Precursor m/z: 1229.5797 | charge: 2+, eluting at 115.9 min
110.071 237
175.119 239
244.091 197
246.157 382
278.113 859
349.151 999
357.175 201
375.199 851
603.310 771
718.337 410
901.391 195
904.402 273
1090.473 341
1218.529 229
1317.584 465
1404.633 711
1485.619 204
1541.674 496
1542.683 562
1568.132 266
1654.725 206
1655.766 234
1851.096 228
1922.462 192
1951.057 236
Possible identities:
1. YNALQDVLHSVQGEADDLDEAR (confidence 0.99)
Error: +1.6 ppm | Matched intensity: 82% | Cleavages seen: 13 of 21 | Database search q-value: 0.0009 | Specificity: one end was not made by the enzyme | Residues whose order the peaks leave open: Y1-N2, L4-L8, G13-E14, A15-D16, L18-D19
Annotated peaks:
349.151 b3
278.113 b2
375.199 y3
603.310 y5
1404.633 y13
1542.683 y14 iso1
1541.674 y14
1317.584 y12
718.337 y6
246.157 y2
1090.473 y10
904.402 y8
175.119 y1
110.071 imm(H)
1218.529 y11
357.175 int(LQD)
244.091 int(QD)

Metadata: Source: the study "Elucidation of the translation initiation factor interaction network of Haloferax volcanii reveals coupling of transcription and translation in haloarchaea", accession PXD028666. Species sampled: Haloferax volcanii. The study maps the protein-protein interaction network of archaeal translation initiation factors and RNA polymerase subunits in Haloferax volcanii. N-terminally His6-tagged baits were overproduced in deletion or wild-type strains, affinity isolated under high salt, and co-isolated proteins identified by LC-MS/MS, with DHFR-overproducing and empty-vector strains as negative controls, in three biological replicates. Recorded for this sample: material: cytoplasmic extract, nickel affinity eluate; extract: His6-tag co-affinity isolation, tryptic digest. Proteins were cut into peptides with trypsin. Instrument = LTQ Orbitrap Velos; fragmentation = HCD.